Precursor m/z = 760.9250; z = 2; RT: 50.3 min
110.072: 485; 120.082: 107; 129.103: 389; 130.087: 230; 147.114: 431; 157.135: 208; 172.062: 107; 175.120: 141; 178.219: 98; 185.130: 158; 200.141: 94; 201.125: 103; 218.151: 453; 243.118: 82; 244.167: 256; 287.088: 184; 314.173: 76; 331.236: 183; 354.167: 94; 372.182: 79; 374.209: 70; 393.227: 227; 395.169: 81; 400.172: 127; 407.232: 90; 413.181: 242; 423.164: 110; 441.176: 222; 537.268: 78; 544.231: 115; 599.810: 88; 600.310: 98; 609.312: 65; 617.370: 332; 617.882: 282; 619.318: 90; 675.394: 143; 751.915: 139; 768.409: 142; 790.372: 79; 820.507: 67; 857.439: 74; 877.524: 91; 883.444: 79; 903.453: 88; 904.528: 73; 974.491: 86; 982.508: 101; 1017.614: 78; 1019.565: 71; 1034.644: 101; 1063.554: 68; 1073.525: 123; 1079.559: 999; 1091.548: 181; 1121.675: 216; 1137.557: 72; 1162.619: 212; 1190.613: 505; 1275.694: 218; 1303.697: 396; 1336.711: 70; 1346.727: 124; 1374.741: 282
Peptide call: [Acetyl]-EDLSTLRFSVLAK (very likely)
Mods: acetylation on the N-terminus
Theoretical neutral mass: 1519.8246 Da
Mass error: +7.1 ppm
Share of listed intensity explained: 55%
Measured neutral mass: 1519.835 Da
Assigned peaks:
b10 1190.613
y2 218.151
y1 147.114
b11 1303.697
y1-H2O 129.103
b12 1374.741
y11^2+ 617.882
y1-NH3 130.087
a11 1275.694
y10 1121.675
a10 1162.619
internal-LA-CO 157.135
b2 287.088
y3 331.236
b9 1091.548
internal-LA 185.130
y12^2+ 675.394
precursor-H2O^2+ 751.915
b3 400.172
a12 1346.727
b9-H2O 1073.525
imm(F) 120.082
b1 172.062
y2-NH3 201.125
y9 1034.644
y2-H2O 200.141
a3 372.182
b9-H2O^2+ 537.268
y9-NH3 1017.614
b7 857.439
a9 1063.554
y7 820.507

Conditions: Conditions of this sample: run type: standard; material: synthetic tryptic peptide pool. Setup: Orbitrap Fusion ETD, HCD. The peptides are synthetic standards.